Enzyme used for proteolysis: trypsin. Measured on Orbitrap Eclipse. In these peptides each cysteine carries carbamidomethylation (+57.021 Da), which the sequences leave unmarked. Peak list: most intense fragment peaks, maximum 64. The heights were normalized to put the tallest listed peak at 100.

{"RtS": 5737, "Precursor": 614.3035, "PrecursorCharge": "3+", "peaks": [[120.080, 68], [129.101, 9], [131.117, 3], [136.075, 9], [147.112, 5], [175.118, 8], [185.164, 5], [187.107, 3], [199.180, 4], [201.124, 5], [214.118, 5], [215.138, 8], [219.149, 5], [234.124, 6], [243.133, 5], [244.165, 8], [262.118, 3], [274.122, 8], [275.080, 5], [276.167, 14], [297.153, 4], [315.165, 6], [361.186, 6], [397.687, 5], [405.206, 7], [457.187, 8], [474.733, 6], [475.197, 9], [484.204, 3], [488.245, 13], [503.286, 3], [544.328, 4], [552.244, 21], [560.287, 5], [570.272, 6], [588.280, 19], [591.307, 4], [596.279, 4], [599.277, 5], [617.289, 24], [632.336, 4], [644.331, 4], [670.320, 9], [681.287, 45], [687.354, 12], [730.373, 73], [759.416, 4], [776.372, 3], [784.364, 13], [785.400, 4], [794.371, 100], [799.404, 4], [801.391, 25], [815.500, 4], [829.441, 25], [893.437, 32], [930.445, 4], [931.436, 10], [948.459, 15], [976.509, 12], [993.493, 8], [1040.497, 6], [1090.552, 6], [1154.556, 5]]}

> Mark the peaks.
* 175.118 = y1
* 276.167 = y2
* 405.206 = y3
* 552.244 = y4
* 681.287 = y5
* 794.371 = y6
* 397.687 = y6^2
* 893.437 = y7
* 1040.497 = y8
* 1154.556 = y9
* 274.122 = b2
* 475.197 = b4
* 588.280 = b5
* 687.354 = b6
* 801.391 = b7
* 948.459 = b8
* 488.245 = y4-CH4SO
* 617.289 = y5-CH4SO
* 730.373 = y6-CH4SO
* 829.441 = y7-CH4SO
* 976.509 = y8-CH4SO
* 1090.552 = y9-CH4SO
* 457.187 = b4-H2O
* 570.272 = b5-H2O
* 670.320 = b6-NH3
* 784.364 = b7-NH3
* 930.445 = b8-H2O
* 931.436 = b8-NH3
* 560.287 = a5
* 201.124 = internal-SL
* 214.118 = internal-VN
* 215.138 = internal-LE-CO
* 234.124 = internal-NF-CO
* 243.133 = internal-LE
* 262.118 = internal-NF
* 275.080 = internal-CN
* 297.153 = internal-NSL-H2O
* 315.165 = internal-NSL
* 361.186 = internal-VNF
* 120.080 = imm(F)

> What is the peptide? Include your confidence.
{"LCNSLVNFVLEM[Oxidation]ETR": "99%"}

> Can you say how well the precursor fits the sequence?
Calculation gives m/z 614.3026, hence an error of +1.5 ppm.

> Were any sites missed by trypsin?
No missed cleavages.

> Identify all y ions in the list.
y1, y2, y3, y4, y5, y6, y7, y8 and y9.

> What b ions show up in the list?
b2, b4, b5, b6, b7 and b8.